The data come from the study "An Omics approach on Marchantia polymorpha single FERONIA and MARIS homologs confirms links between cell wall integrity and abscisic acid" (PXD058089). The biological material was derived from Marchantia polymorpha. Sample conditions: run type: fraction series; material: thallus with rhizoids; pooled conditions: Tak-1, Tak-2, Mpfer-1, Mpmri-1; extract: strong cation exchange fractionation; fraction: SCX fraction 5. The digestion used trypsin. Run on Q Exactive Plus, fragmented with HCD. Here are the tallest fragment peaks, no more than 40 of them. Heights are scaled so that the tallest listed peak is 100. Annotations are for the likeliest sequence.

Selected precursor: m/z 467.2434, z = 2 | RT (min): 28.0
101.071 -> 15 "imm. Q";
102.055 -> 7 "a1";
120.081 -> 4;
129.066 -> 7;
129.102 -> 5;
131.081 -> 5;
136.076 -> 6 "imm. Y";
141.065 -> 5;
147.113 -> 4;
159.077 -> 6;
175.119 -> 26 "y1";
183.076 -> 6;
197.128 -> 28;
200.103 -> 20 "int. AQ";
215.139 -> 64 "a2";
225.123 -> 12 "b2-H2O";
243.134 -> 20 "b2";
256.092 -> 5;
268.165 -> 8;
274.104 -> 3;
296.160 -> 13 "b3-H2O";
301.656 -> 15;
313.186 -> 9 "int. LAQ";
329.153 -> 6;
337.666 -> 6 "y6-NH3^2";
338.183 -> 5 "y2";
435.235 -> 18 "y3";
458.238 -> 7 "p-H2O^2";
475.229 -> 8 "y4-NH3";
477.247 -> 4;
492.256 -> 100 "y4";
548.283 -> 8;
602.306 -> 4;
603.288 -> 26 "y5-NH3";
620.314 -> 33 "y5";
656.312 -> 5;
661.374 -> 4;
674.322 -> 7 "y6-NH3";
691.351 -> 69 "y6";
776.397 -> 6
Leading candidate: ELAQGPYR
Certainty: 99%
Modifications: none
Theoretical neutral mass: 932.4716 Da
Intensity explained: 77%
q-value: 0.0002
From protein: SHSP domain-containing protein (AXG93_4332s1130, A0A176W4U3)
Position in protein: 258-265
Organism: Marchantia polymorpha
Precursor neutral mass: 932.472 Da
Residues whose order the peaks leave open: E1-L2